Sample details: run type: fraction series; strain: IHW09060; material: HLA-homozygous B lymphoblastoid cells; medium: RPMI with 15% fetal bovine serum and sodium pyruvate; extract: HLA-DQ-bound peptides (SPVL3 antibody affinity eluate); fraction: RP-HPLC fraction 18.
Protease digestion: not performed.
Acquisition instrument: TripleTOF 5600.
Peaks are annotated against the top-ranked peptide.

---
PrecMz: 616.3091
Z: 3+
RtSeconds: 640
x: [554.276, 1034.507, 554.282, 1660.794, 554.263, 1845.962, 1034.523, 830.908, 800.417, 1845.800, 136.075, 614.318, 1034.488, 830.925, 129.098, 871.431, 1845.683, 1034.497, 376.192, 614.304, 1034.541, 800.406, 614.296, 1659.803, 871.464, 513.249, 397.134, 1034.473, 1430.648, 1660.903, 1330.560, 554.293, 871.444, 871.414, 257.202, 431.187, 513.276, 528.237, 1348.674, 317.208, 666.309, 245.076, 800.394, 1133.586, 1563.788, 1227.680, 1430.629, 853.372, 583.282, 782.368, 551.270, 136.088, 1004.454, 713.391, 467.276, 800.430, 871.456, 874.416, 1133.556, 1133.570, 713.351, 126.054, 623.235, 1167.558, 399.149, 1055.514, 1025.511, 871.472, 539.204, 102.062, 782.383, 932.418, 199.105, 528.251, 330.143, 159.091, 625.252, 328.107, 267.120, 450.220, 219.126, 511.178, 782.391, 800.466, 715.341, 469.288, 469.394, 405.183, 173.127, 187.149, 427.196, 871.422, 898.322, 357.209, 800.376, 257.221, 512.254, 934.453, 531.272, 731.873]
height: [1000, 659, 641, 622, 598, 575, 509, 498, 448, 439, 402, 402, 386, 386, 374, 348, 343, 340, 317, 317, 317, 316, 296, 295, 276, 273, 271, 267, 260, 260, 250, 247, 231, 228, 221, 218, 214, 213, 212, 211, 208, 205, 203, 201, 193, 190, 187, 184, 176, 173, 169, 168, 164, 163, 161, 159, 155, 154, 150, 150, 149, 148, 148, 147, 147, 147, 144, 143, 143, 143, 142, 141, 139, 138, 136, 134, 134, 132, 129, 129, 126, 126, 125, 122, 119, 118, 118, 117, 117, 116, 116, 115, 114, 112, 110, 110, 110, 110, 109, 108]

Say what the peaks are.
{"376.192": "y3", "513.249": "y4", "614.304": "y5", "713.351": "y6", "800.406": "y7", "871.444": "y8", "1034.497": "y9", "1133.570": "y10", "1348.674": "y12", "731.873": "y13^2+", "1563.788": "y14", "782.383": "y14^2+", "1660.794": "y15", "830.908": "y15^2+", "554.276": "y15^3+", "874.416": "y16^2+", "583.282": "y16^3+", "782.391": "y7-18", "666.309": "y12-17^2+", "330.143": "internal-TNN", "427.196": "internal-PTNN", "431.187": "internal-TNNT", "528.237": "internal-PTNNT", "136.075": "immonium Y"}

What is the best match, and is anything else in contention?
{"VSPTNNTVYASVTHSNR": "confident, 99%"}